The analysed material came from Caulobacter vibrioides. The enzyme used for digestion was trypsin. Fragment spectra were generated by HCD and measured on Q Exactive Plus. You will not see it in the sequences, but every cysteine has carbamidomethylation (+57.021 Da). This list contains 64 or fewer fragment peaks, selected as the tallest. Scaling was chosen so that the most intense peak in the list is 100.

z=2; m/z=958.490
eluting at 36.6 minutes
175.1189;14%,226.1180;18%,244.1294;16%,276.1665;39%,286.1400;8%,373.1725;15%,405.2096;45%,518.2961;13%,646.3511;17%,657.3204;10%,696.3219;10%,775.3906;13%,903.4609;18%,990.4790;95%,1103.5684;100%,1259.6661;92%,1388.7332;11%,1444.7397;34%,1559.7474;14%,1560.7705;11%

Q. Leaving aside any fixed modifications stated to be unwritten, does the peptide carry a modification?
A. No, nothing to report.

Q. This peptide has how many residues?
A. Peptide length = 18 residues.

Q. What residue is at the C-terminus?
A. Residue: arginine (R).

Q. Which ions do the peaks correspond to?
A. 175.1189 y1 +R, 276.1665 y2 +T, 405.2096 y3 +E, 518.2961 y4 +I, 646.3511 y5 +Q, 775.3906 y6 +E, 903.4609 y7 +Q, 990.4790 y8 +S, 1103.5684 y9 +L, 1259.6661 y11 +GV, 1444.7397 y13 +GQ, 244.1294 b3 +VSG, 657.3204 b7, 226.1180 b3-H2O, 286.1400 int. GLD, 373.1725 int. SGLD

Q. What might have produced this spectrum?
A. VSGLDGQGVLSQEQIETR, confident, 99%

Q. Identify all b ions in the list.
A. b3 and b7.